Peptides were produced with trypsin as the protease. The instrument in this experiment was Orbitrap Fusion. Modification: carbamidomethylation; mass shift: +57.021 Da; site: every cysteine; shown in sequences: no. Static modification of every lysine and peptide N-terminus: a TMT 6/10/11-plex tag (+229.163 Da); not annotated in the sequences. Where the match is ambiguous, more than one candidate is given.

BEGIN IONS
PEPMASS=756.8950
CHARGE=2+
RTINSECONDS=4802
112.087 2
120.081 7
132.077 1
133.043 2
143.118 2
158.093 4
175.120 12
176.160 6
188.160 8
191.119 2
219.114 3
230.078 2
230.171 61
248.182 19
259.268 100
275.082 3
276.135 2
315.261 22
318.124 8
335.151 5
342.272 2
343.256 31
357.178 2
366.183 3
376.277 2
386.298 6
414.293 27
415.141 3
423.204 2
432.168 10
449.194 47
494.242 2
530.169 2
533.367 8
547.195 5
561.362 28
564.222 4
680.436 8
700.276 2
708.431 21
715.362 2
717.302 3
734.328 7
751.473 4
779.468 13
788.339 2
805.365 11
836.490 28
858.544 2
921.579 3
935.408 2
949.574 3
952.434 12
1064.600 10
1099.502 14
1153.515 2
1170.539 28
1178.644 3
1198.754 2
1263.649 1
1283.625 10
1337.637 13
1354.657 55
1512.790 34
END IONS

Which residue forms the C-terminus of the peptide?
Residue: arginine (R).

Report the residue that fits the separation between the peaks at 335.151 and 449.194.
The peaks are 114.043 apart, matching asparagine (N) with residue mass 114.043.

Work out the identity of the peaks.
112.087 = immonium R-NH3 | 120.081 = immonium F | 133.043 = immonium C(cam) | 158.093 = y1-NH3 | 175.120 = y1 | 191.119 = int. AF-CO | 219.114 = int. AF | 230.078 = int. DN | 230.171 = whole tag | 275.082 = int. NC | 276.135 = int. FAG | 315.261 = a1 | 318.124 = y2-NH3 | 335.151 = y2 | 343.256 = b1 | 357.178 = int. AGID | 366.183 = int. AFF | 386.298 = a2 | 414.293 = b2 | 423.204 = int. FFAG | 432.168 = y3-NH3 | 449.194 = y3 | 533.367 = a3 | 547.195 = y4-NH3 | 561.362 = b3 | 564.222 = y4 | 680.436 = a4 | 708.431 = b4 | 717.302 = y6-NH3 | 734.328 = y6 | 751.473 = a5 | 779.468 = b5 | 788.339 = y7-NH3 | 805.365 = y7 | 836.490 = b6 | 921.579 = a7 | 935.408 = y8-NH3 | 949.574 = b7 | 952.434 = y8 | 1064.600 = b8 | 1099.502 = y9 | 1153.515 = y10-NH3 | 1170.539 = y10 | 1178.644 = b9 | 1512.790 = p

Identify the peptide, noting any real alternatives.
{"LAFFAGIDNCR": "99%"}

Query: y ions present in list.
y1, y2, y3, y4, y6, y7, y8, y9 and y10.

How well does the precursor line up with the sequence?
The calculated m/z comes out at 756.8952, for an error of -0.2 ppm.